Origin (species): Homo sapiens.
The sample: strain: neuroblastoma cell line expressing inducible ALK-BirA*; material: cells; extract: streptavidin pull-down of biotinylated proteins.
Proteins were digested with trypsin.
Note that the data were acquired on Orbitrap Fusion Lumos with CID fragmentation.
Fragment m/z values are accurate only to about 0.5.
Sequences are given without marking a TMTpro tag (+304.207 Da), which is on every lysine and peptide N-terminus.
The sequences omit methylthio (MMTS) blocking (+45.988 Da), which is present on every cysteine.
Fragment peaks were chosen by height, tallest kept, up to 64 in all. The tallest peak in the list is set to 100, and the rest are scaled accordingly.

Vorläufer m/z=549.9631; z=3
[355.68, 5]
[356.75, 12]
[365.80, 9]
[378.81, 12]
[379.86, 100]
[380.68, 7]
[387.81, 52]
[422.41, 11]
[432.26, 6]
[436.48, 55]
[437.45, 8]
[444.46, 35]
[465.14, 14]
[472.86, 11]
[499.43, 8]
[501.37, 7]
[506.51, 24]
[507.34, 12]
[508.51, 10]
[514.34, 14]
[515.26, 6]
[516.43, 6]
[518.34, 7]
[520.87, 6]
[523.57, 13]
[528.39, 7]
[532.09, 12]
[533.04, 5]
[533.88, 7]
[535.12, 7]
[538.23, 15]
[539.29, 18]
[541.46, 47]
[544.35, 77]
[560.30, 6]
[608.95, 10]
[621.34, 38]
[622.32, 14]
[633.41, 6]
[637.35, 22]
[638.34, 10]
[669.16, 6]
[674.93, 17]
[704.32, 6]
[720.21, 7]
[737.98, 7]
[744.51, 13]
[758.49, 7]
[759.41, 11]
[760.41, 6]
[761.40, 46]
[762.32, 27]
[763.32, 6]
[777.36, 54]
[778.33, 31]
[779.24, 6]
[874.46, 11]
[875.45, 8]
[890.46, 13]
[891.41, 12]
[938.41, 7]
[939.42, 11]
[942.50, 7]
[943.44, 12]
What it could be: no peptide assigned
Neutral mass: 1646.867 Da